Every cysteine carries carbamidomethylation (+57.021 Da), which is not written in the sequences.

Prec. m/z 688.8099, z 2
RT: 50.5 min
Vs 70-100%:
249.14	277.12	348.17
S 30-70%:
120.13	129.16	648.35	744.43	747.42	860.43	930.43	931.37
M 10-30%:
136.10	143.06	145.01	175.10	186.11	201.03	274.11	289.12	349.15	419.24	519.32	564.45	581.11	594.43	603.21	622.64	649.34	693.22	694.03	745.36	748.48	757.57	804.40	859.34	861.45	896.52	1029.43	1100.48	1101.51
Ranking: {"FEAVADYYENR": "high, 99%"}
Mods: none; Molecular formula: C62H85N15O21; Share of listed intensity explained: 44%; Backbone bonds with an ion: 7 of 10; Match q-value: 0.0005; From protein: Transcription-repair-coupling factor (mfd, A0ABU5LNW5); Observed mass: 1375.605 Da; Order taken from the database: F1-E2, Y7-E9
Explained peaks:
175.10	y1
289.12	y2
744.43	y5
859.34	y6
930.43	y7
1029.43	y8
1100.48	y9
277.12	b2
348.17	b3
249.14	a2
419.24	a4
136.10	imm. Y
931.37	y7 M+1
1101.51	y9 M+1

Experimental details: Species in the dataset: Rhizobium sp. Leaf68 and Sphingomonas sp. Leaf257. For digestion, trypsin was used. Which instrument and fragmentation? Orbitrap Fusion and HCD. Low-resolution MS/MS; allow 0.5 m/z on fragment masses.